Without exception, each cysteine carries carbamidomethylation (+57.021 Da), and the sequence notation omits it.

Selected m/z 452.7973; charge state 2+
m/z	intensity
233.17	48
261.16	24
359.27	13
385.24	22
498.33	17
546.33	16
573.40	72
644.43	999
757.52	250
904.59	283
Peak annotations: y3 +VLK (359.27), y4 +K(+86.04) (573.40), y5 +A (644.43), y6 +I (757.52), b2 +FI (261.16), b4 +AK(+86.04) (546.33), a2 (233.17), prec (904.59), internal AK(+86.04)V (385.24), internal IAK(+86.04)V (498.33)
Matches:
1) FIAK(+86.04)VLK: probable
Modifications: hydroxyisobutyrylation on K4 | Chemical formula: C45H77N9O10 | Precursor mass error: +0.8 ppm | Share of listed intensity explained: 100% | Bond coverage: 4 of 6 | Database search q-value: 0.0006 | From protein: Ras GTPase-activating-like protein IQGAP1 (Iqgap1, Q9JKF1) | Location: 1162-1168 | Taxon: Mus musculus | Order taken from the database: V5-K7

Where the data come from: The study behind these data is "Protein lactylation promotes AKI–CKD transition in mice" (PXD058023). Sampled organism(s): Mus musculus. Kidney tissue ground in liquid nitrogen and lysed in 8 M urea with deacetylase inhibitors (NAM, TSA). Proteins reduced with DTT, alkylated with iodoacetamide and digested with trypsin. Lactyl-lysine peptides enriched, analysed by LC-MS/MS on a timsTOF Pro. Sample conditions: material: kidney. Enzyme: trypsin. Instrument used: timsTOF Pro. Multiply charged fragments may be listed at their singly charged m/z, since the data were charge-deconvoluted.